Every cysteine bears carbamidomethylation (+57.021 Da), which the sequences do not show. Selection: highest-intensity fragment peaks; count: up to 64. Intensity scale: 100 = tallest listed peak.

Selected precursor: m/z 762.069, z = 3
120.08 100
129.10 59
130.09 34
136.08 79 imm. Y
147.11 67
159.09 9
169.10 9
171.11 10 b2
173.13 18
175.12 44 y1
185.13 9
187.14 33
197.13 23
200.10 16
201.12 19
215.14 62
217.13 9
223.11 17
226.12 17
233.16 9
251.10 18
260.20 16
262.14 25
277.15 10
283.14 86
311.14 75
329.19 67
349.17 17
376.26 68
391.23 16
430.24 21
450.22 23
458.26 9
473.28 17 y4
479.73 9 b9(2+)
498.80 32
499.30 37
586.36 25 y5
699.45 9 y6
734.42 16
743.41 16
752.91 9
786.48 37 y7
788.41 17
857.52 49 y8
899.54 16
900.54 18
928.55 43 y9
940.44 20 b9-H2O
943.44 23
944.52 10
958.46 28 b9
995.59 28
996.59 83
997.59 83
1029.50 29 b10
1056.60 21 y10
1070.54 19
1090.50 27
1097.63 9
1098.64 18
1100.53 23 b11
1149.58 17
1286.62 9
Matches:
* AVLHYTDSAAAQQAASLLQGLR (prob. 99%)
Modified residues: none | Calculated monoisotopic mass: 2283.1971 Da | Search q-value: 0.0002 | Protein match: Methenyltetrahydrofolate synthase domain-containing protein (Mthfsd, Q3URQ7) | Protein positions: 335-356 | Neutral mass: 2283.185 Da | Residues whose order the peaks leave open: A1-V2, L3-A9, Q19-L21

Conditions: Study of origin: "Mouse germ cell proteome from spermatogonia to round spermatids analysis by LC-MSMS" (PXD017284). The sample under study is from Mus musculus. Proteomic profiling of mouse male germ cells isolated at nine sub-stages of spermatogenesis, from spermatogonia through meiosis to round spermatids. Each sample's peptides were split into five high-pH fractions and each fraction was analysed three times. Recorded for this sample: material: male germ cells; fraction: fraction 5. The peptides result from digestion with trypsin. Fragmentation by HCD; spectra measured on Q Exactive HF.